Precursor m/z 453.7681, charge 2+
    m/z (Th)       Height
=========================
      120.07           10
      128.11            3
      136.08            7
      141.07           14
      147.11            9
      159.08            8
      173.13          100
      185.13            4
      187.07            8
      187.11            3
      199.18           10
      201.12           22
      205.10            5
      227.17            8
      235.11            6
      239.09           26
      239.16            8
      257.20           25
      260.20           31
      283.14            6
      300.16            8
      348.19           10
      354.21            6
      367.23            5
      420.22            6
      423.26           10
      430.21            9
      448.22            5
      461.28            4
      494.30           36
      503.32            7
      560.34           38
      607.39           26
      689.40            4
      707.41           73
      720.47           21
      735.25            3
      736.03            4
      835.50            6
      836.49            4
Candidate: ADLIAYLK
Confidence in the match: firm, 99%
Runners-up: none
Modifications: none
Chemical formula: C43H71N9O12
Backbone bonds with an ion: 7 of 7
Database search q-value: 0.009
Protein: Cytochrome c (CYCS, P99999)
Position in protein: 93-100
Organism: Homo sapiens
Fragment assignments: [(136.08, "imm Y"), (147.11, "y1"), (159.08, "a2"), (187.07, "b2"), (260.20, "y2"), (300.16, "b3"), (348.19, "IAY internal"), (423.26, "y3"), (461.28, "LIAY internal"), (494.30, "y4"), (607.39, "y5"), (720.47, "y6"), (835.50, "y7")]

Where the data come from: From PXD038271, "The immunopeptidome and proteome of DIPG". The sample material stems from Homo sapiens. Cell pellets lysed in IGEPAL buffer; serial immunoaffinity capture (BB7.2 then W6/32); acid elution, 5 kDa filter, C18 desalting, iRT spike; nanoLC-MS/MS on Q Exactive Plus, DDA, HCD. Experimental condition: strain: SU-DIPG38; material: cultured cells; health: diffuse intrinsic pontine glioma; medium: tumor stem medium; extract: HLA-A2 peptide pull-down (BB7.2); method: Q Exactive Plus, nanoLC-MS/MS DDA. The analysis was done without digesting the sample with a protease.